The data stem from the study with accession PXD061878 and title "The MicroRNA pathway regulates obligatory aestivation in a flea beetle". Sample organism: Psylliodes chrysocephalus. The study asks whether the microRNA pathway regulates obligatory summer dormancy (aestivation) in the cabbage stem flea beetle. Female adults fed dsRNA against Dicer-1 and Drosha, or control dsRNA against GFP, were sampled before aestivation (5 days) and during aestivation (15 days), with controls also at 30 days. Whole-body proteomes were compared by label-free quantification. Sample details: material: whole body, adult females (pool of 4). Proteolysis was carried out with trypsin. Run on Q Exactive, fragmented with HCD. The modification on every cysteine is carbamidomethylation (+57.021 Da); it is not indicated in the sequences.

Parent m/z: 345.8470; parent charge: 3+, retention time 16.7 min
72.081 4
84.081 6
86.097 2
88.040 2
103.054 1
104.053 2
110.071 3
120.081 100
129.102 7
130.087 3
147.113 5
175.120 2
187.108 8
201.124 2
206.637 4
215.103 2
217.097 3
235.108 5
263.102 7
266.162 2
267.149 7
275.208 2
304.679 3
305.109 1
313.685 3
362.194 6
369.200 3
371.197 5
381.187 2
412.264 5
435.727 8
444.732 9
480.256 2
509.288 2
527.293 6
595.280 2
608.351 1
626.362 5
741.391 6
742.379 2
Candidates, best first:
#1 FFDVDHKK | secure, 99%
Theoretical neutral mass: 1034.5185 Da | Share of listed intensity explained: 92% | Bonds covered: 7 of 7 | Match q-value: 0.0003 | Protein: Uncharacterized protein (PSYICH_LOCUS10994, A0A9P0D3R4) | Protein positions: 604-611 | Organism: Psylliodes chrysocephalus | Precursor neutral mass: 1034.519 Da | Residues the ladder does not order: none
Fragment annotation: y1 at 147.113 | y2 at 275.208 | y3 at 412.264 | y3^2 at 206.637 | y4 at 527.293 | y5 at 626.362 | y5^2 at 313.685 | y6 at 741.391 | y6^2 at 371.197 | y7^2 at 444.732 | y1-H2O at 129.102 | y1-NH3 at 130.087 | y4-H2O at 509.288 | y5-H2O at 608.351 | y5-H2O^2 at 304.679 | y6-H2O^2 at 362.194 | y7-H2O^2 at 435.727 | a2 at 267.149 | internal DV-CO at 187.108 | internal DV at 215.103 | internal FD-CO at 235.108 | internal FD at 263.102 | internal HK at 266.162 | internal DHK at 381.187 | internal VDHK at 480.256 | immonium V at 72.081 | immonium K-NH3 at 84.081 | immonium D at 88.040 | immonium H at 110.071 | immonium F at 120.081